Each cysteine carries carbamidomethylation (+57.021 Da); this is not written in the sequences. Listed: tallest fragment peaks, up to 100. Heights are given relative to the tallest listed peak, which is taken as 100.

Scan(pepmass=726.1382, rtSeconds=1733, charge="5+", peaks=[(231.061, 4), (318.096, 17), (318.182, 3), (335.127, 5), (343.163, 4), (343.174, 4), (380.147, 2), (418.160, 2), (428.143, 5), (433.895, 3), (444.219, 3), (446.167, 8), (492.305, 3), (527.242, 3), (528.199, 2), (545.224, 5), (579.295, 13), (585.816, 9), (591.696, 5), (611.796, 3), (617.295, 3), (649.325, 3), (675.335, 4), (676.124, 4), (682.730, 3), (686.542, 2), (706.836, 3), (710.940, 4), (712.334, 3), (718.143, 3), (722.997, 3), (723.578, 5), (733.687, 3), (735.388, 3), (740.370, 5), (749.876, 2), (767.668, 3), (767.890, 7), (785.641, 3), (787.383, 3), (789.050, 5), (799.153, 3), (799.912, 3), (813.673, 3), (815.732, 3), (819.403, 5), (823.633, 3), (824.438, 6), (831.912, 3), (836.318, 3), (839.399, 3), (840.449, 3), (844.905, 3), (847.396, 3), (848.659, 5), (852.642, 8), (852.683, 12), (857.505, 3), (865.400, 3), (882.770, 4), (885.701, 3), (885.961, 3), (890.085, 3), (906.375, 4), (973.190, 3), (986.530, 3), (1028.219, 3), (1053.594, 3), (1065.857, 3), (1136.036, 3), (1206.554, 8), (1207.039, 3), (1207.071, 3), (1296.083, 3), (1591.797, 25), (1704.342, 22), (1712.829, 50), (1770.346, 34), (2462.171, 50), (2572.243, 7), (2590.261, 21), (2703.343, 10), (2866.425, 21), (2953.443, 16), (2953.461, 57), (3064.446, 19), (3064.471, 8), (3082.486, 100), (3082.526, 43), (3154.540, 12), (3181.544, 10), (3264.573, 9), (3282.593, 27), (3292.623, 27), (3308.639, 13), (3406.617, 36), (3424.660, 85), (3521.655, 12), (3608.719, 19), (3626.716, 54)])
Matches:
1) SDDQVESYIKPSYGRSEEQEEGSYRKPSYGR (probable)
Mass error: -0.3 ppm | Share of listed intensity explained: 60% | Cleavages seen: 16 of 30 | Source protein: Uncharacterized protein At5g39570 (At5g39570, Q9FKA5) | Location: 276-306 | Residues the ladder does not order: Y13-Q19, G22-K26, P27-R31
Peak identities: 318.096: b3, 343.163: int(DQV), 380.147: int(ESY), 428.143: b4-H2O, 433.895: y11+++, 528.199: b5-NH3, 545.224: b5, 579.295: y5, 585.816: y10++, 675.335: b12++, 733.687: b19+++, 789.050: y20+++, 906.375: b8-H2O, 1704.342: y29-NH3++, 1712.829: y29++, 1770.346: y30++, 2462.171: y21, 2572.243: y22-H2O, 2590.261: y22, 2703.343: y23, 2866.425: y24, 2953.443: y25, 3064.446: y26-H2O, 3082.486: y26, 3181.544: y27, 3292.623: y28-NH3, 3406.617: y29-H2O, 3424.660: y29, 3521.655: y30-H2O, 3626.716: prec

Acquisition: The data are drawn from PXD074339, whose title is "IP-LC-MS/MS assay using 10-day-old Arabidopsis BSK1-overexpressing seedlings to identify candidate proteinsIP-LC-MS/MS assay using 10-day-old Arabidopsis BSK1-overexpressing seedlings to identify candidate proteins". The sample material stems from Arabidopsis thaliana. Sample conditions: material: seedlings; time: 10 days; extract: anti-GFP immunoprecipitation. Protein digestion was performed with trypsin. Acquisition details: instrument timsTOF Pro, fragmentation CID.